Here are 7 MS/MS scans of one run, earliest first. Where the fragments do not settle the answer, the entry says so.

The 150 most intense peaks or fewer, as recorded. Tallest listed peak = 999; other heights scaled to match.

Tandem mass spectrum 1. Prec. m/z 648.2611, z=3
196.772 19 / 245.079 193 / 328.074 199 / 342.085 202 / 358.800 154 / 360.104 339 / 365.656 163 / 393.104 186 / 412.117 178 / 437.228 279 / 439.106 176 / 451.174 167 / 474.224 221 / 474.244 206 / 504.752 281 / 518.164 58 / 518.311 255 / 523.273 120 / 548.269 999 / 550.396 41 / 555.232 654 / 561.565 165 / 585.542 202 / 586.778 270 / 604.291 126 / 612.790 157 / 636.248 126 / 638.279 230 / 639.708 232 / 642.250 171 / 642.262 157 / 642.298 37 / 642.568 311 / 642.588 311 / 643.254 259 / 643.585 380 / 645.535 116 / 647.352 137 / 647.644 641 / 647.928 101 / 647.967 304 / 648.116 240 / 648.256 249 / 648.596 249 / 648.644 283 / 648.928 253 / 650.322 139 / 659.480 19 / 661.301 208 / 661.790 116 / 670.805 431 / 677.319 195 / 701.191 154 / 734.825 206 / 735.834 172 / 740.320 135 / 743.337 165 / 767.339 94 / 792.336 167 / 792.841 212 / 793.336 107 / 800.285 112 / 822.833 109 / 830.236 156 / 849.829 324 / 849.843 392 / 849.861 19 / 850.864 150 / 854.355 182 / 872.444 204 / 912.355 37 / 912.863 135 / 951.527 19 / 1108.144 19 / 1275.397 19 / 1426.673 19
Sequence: EDDDEDESHSHESRQK
Chance of being right: 90%
Other candidates: none
Calculated mass: 1941.7573 Da; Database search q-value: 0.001; Protein: Legumin J-like (LOC101501269, A0A1S2XVG1); Residues: 296-311; Residues whose order the peaks leave open: E1-D2, E5-D6, H9-K16
Fragment ions: 548.27 y9^2, 360.10 b3, 642.59 precursor-17^3, 504.75 y8^2, 648.93 precursor^3+2i, 648.26 precursor^3, 648.60 precursor^3+i, 639.71 b11-18^2, 792.84 y13^2+i, 661.30 y11-18^2, 734.83 y12^2, 245.08 b2, 792.34 y13^2, 612.79 y10^2, 642.26 precursor-18^3, 830.24 b7-18, 701.19 b6-18, 661.79 y11-17^2, 793.34 y13^2+2i

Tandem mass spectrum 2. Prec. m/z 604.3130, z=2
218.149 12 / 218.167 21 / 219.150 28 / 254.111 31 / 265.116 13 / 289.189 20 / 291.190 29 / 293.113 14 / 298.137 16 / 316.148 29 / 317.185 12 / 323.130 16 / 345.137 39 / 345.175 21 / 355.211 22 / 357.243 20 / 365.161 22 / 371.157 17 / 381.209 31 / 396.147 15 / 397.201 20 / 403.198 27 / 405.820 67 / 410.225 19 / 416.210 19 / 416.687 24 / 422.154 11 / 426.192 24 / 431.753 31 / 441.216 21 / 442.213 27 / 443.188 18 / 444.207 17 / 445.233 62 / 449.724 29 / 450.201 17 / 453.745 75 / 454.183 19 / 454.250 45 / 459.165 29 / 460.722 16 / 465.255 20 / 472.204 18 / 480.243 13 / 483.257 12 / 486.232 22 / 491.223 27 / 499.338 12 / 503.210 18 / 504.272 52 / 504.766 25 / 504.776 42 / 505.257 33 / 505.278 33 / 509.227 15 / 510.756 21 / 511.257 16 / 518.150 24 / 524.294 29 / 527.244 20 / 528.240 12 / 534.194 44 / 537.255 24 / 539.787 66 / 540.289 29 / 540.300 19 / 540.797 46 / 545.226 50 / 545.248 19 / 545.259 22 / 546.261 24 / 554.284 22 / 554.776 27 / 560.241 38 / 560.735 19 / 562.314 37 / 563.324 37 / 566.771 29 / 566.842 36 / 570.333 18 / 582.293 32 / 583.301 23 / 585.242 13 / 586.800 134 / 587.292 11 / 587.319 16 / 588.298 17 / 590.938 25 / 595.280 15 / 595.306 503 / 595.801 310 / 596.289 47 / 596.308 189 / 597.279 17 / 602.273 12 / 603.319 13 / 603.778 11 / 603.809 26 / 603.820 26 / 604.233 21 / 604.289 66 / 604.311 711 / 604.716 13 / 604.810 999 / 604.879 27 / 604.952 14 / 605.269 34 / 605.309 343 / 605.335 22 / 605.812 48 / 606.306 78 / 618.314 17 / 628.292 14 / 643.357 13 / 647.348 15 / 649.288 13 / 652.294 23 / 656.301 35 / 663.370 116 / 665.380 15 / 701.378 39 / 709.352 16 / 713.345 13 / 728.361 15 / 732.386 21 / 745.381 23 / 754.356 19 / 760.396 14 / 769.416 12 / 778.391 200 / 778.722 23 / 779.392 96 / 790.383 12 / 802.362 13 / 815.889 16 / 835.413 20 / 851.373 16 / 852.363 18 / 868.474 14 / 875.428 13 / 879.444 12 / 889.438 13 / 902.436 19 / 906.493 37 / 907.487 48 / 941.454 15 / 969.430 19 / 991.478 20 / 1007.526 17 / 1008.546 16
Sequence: EATKDTVSSAAK
Chance of being right: 99%
Other candidates: none
Calculated mass: 1206.6092 Da; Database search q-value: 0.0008; Protein: Seed biotin-containing protein SBP65 (LOC101504303, A0A1S2XET4); Residues: 294-305; Residues whose order the peaks leave open: A11-K12
Fragment ions: 604.81 precursor^2+i, 604.31 precursor^2, 595.31 precursor-18^2, 778.39 y8, 663.37 y7, 779.39 y8+i, 453.75 y9^2, 539.79 y11^2, 445.23 y5-18, 504.27 y10^2, 454.25 y9^2+i, 504.78 y10^2+i, 906.49 y9, 562.31 y6, 505.28 y10^2+2i, 316.15 internal-DTV, 540.29 y11^2+i, 745.38 b7, 545.26 b5, 345.18 internal-TKD, 527.24 b5-18, 289.19 y3, 1007.53 y10, 298.14 internal-DTV-18, 760.40 y8-18, 628.29 b6-18, 218.15 y2

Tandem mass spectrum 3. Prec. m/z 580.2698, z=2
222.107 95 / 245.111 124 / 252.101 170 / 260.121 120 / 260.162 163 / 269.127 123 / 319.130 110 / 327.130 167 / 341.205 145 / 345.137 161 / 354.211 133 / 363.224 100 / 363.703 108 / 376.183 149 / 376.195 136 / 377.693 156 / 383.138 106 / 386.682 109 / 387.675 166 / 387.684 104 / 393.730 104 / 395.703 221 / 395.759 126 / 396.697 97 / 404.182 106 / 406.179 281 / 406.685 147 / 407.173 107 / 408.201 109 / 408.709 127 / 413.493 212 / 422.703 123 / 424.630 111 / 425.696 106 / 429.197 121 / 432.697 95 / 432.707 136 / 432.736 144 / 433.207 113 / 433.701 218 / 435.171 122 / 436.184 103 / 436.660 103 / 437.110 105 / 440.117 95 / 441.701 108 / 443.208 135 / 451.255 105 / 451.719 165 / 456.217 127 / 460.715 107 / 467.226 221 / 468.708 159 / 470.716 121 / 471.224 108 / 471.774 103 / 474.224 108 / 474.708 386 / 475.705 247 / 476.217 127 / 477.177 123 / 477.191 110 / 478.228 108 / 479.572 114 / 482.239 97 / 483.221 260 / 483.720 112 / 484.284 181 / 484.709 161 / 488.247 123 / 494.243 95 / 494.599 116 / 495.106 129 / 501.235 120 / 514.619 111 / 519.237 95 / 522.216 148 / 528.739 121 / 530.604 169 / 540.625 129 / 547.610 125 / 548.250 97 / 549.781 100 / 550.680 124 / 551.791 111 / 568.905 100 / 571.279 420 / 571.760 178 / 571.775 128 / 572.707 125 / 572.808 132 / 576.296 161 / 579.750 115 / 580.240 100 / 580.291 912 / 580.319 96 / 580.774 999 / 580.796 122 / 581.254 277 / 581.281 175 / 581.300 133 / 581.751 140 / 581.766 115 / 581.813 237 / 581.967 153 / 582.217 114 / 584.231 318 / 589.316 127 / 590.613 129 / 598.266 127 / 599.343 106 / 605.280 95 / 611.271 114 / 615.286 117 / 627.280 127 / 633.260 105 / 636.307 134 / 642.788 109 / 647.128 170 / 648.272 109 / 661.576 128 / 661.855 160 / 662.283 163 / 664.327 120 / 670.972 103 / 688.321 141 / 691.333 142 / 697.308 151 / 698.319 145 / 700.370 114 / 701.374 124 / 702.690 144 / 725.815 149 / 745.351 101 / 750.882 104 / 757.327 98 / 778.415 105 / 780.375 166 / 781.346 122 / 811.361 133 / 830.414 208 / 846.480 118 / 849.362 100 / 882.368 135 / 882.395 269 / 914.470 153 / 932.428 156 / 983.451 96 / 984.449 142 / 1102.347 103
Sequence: TTEHDLNATAS
Chance of being right: 35%
Other candidates: none
Fragment ions: 584.23 b5, 406.18 b7^2, 882.40 b8, 483.22 b9-18^2, 571.76 precursor-17^2, 576.30 y6, 697.31 b6, 406.69 b7^2+i, 691.33 y7, 811.36 b7, 260.12 y3-18, 483.72 b9-18^2+i, 441.70 b8^2, 983.45 b9, 432.70 b8-18^2, 519.24 b10-17^2

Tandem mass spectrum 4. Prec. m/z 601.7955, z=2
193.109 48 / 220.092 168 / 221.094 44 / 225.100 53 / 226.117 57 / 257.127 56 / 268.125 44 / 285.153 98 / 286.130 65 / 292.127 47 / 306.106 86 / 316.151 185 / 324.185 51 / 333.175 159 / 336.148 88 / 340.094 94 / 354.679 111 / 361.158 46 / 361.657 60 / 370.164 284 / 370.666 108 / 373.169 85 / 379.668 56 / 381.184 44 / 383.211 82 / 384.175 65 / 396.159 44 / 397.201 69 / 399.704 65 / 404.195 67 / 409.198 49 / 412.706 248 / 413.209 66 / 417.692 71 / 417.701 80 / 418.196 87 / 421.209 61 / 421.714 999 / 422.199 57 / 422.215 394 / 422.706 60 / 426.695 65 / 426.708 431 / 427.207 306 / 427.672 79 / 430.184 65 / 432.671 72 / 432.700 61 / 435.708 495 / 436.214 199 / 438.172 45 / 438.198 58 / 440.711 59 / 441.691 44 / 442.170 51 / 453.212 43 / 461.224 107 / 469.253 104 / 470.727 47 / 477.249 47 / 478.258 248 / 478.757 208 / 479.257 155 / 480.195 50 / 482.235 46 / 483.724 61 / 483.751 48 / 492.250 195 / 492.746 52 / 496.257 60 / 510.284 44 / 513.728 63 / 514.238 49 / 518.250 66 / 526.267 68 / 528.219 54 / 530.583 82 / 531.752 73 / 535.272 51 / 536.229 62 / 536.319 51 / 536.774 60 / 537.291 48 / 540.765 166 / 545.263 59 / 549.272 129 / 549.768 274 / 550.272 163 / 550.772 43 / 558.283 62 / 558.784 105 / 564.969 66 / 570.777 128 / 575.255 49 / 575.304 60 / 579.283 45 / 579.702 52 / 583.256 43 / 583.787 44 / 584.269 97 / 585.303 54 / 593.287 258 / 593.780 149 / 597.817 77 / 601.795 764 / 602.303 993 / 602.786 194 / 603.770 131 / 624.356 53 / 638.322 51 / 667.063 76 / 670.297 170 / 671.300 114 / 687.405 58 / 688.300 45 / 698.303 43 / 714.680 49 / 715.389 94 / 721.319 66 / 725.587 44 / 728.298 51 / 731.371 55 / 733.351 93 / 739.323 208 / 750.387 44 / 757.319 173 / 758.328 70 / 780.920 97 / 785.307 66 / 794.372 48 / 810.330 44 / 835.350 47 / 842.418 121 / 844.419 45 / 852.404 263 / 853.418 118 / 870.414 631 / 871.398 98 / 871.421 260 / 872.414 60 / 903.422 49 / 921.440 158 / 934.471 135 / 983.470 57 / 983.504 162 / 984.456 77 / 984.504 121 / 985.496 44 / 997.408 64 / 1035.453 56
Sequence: HMKEGSSIINS
Chance of being right: 99%
Other candidates: none
Calculated mass: 1201.5761 Da; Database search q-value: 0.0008; Residues whose order the peaks leave open: H1-M2, E4-G5
Fragment ions: 601.80 precursor^2, 870.41 b8, 435.71 b8^2, 426.71 b8-18^2, 427.21 b8-18^2+i, 370.16 b7-18^2, 852.40 b8-18, 871.42 b8+i, 593.29 precursor-17^2, 739.32 b7-18, 436.21 b8^2+i, 492.25 b9^2, 316.15 y3-17, 757.32 b7, 670.30 b6, 220.09 y2, 540.77 b10-17^2, 983.50 b9, 333.18 y3, 934.47 y9, 549.27 b10^2, 984.50 b9+i, 842.42 a8, 671.30 b6+i, 370.67 b7-18^2+i, 758.33 b7+i, 397.20 b3, 221.09 y2+i, 583.26 b5

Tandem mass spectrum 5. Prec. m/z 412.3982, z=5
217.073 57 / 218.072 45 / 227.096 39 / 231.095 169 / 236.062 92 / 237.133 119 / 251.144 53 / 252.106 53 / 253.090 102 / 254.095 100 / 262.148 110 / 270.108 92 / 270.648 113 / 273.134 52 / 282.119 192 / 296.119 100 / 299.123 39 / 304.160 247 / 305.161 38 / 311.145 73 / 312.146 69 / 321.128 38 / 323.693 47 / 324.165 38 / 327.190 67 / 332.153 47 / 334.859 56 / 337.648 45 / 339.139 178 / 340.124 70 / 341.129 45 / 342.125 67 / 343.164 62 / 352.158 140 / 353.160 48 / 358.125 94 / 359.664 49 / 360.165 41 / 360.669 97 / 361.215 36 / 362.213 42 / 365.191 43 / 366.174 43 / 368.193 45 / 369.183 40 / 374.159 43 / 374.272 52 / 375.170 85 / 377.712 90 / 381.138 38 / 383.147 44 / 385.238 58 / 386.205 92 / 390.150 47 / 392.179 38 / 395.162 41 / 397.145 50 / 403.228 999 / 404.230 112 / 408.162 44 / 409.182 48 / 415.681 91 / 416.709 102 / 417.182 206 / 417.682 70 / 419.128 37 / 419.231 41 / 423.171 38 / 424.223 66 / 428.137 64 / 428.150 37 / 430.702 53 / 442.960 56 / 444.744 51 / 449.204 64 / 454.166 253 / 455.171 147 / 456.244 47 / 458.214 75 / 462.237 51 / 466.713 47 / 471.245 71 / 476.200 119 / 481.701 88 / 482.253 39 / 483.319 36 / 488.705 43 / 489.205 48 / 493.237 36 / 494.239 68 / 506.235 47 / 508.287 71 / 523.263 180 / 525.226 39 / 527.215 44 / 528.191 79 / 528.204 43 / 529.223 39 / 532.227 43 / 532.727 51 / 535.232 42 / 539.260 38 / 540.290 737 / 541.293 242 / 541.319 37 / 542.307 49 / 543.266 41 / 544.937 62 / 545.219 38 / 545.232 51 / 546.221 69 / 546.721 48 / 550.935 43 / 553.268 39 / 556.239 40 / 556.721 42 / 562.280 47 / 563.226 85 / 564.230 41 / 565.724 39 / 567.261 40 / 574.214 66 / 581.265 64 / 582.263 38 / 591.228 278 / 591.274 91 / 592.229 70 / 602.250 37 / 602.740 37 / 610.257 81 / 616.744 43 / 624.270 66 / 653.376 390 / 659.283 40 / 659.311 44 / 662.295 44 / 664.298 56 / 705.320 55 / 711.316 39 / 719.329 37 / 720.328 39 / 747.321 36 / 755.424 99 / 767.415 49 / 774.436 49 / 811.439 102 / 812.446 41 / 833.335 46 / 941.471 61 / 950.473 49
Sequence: GVDHSGGHLEEEGTIHVER
Chance of being right: 99%
Other candidates: none
Calculated mass: 2056.9562 Da; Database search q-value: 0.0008; Protein: Late embryogenesis abundant protein At3g53040 (LOC101492177, A0A1S3E2A8); Residues: 293-311; Residues whose order the peaks leave open: G1-H4, S5-G7, E18-R19
Fragment ions: 403.23 y3, 540.29 y4, 653.38 y5, 304.16 y2, 541.29 y4+i, 282.12 internal-HSG, 523.26 y4-17, 339.14 internal-HSGG, 352.16 internal-VDH, 270.65 y4^2, 404.23 y3+i, 811.44 y7, 386.21 y3-17, 591.27 y10-17^2, 377.71 y6^2, 610.26 b7, 340.12 internal-DHS, 327.19 y5^2, 624.27 b12^2, 430.70 b9^2, 252.11 internal-GGH, 462.24 y8-17^2, 397.15 internal-DHSG, 409.18 b4, 353.16 internal-VDH+i, 365.19 internal-GGHL, 366.17 internal-HVE, 374.16 b8^2, 535.23 b6-18, 812.45 y7+i, 582.26 a7, 305.16 y2+i, 747.32 b8

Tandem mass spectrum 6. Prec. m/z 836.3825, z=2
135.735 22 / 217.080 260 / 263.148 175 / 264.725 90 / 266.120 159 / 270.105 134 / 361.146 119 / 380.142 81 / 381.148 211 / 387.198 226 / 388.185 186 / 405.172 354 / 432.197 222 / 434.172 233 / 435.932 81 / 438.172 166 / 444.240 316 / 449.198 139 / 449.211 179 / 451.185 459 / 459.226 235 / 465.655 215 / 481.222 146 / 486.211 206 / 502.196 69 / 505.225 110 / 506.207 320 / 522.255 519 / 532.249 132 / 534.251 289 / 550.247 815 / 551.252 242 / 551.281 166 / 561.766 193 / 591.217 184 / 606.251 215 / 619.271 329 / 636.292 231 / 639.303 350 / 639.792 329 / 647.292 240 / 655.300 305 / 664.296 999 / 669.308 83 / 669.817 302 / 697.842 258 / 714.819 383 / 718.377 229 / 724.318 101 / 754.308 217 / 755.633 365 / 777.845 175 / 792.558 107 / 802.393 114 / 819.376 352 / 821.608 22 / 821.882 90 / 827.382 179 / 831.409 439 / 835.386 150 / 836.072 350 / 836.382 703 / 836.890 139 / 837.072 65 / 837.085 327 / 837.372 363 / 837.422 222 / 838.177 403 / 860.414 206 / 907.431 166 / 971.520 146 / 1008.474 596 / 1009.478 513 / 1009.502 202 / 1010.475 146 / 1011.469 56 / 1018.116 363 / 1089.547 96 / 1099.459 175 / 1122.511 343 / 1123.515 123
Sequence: YDTAVNPQQRYETS
Chance of being right: 55%
Other candidates: none
Fragment ions: 664.30 b6, 550.25 b5, 836.38 precursor^2, 1008.47 y8, 522.26 a5, 1009.48 y8+i, 451.19 b4, 1122.51 y9, 655.30 y5, 551.25 b5+i, 561.77 y9^2, 449.21 internal-RYE, 827.38 precursor-18^2, 1010.48 y8+2i, 836.89 precursor^2+i, 532.25 b5-18, 1123.52 y9+i, 724.32 b12-18^2, 380.14 b3

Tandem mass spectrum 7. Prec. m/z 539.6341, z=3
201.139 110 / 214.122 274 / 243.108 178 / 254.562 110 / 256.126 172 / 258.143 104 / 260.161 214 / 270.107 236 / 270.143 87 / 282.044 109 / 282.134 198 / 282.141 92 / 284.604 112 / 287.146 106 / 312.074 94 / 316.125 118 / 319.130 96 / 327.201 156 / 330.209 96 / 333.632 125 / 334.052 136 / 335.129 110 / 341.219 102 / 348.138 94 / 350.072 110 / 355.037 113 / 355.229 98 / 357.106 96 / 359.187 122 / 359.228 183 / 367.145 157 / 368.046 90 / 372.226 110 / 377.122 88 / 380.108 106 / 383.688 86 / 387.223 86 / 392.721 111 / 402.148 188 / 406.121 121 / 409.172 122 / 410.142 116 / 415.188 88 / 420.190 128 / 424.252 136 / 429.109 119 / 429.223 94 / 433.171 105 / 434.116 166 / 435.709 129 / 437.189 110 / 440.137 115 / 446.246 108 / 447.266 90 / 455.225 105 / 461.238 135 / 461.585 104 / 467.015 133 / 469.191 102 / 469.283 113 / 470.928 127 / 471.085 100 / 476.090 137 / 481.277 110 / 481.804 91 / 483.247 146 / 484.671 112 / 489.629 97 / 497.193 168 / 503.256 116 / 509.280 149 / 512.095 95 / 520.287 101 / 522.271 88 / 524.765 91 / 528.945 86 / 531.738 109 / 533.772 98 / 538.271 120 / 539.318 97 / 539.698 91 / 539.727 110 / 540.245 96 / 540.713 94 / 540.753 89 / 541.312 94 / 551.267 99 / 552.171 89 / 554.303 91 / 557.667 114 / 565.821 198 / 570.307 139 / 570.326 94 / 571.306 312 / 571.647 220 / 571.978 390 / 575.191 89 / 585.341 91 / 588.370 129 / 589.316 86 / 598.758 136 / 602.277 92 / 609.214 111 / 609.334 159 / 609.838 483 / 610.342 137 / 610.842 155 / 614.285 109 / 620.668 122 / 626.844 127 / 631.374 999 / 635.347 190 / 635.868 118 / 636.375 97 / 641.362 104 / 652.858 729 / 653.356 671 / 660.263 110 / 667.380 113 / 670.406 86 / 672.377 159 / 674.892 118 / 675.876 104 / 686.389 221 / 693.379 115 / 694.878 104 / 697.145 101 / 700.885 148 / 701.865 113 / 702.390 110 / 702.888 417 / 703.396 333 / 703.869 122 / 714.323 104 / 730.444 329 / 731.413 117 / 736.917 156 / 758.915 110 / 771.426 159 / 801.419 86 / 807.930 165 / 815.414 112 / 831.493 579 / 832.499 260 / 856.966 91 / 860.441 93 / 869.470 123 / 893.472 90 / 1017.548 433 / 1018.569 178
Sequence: NVVSSIGETVGKLGEK
Chance of being right: 99%
Other candidates: none
Calculated mass: 1615.8781 Da; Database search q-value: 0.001; Protein: Seed biotin-containing protein SBP65 (LOC101504303, A0A1S2XET4); Residues: 491-506; Residues whose order the peaks leave open: N1-V2, G7-E8, G11-K16
Fragment ions: 631.37 y6, 652.86 y13^2, 653.36 y13^2+i, 831.49 y8, 1017.55 y10, 730.44 y7, 214.12 b2, 832.50 y8+i, 565.82 y11^2, 609.33 y12^2, 509.28 y10^2, 693.38 y14-18^2, 702.39 y14^2, 258.14 y2-18, 387.22 internal-VSSI

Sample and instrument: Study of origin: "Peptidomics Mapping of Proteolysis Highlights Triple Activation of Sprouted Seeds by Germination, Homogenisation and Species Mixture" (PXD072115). Recorded on timsTOF Pro.